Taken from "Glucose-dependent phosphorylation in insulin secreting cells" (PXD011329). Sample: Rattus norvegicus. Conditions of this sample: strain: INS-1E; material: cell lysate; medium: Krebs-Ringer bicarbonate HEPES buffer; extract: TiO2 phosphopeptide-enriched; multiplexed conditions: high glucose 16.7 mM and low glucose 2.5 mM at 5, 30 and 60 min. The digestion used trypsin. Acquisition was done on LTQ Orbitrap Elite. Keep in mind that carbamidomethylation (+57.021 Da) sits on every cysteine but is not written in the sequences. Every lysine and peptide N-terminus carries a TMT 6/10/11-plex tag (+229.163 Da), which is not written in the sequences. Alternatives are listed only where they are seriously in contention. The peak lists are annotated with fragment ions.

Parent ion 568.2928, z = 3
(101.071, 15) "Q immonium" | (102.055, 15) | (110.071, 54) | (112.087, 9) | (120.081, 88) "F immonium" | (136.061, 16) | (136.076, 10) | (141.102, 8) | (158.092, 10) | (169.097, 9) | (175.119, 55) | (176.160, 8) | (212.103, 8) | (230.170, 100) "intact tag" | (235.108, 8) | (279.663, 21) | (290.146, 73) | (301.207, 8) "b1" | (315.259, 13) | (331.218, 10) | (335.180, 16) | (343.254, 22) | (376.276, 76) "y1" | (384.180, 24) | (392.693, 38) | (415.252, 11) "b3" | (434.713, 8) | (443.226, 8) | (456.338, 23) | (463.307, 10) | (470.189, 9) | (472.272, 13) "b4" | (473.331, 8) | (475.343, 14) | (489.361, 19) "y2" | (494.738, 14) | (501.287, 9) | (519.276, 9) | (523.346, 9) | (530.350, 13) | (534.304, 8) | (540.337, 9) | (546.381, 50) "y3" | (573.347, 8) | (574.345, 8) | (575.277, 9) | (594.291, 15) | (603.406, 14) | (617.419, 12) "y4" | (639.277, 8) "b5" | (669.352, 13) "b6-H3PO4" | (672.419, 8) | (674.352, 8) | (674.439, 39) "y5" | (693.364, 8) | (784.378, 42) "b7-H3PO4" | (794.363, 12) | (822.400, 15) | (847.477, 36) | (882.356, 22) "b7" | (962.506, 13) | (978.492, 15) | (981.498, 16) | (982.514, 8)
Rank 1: AGGGS[Phospho]QDFGAGLK (prob. 0.99)
Modifications: phosphorylation on S5 | Theoretical neutral mass: 1701.8493 Da | Error: +4.3 ppm | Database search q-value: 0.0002 | Protein: Suppressor of tumorigenicity 14 protein homolog (St14, A0A9K3Y7V3) | Organism: Rattus norvegicus | Neutral mass: 1701.857 Da